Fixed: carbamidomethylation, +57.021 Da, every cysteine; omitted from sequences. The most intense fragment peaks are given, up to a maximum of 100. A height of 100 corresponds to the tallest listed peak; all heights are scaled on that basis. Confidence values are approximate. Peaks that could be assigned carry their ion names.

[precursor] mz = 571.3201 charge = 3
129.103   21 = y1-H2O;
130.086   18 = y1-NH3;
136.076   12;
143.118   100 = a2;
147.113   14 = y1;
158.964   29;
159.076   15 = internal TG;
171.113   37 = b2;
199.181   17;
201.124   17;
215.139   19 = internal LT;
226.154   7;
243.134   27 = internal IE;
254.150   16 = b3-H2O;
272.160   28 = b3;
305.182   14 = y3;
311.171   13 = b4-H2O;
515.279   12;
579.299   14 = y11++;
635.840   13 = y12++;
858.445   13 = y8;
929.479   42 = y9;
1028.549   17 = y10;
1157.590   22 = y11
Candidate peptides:
#1 GLTGLIEVANARPDGTK | 99%
Mods: none | Formula: C73H126N22O25 | Precursor error: +7.0 ppm | Bond coverage: 9 of 16 | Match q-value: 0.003 | Order not fixed by the main ion series: G1-L2, G4-L5, N10-D14, G15-T16

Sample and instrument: The enzyme used for digestion was trypsin. The peptides were measured on Q Exactive.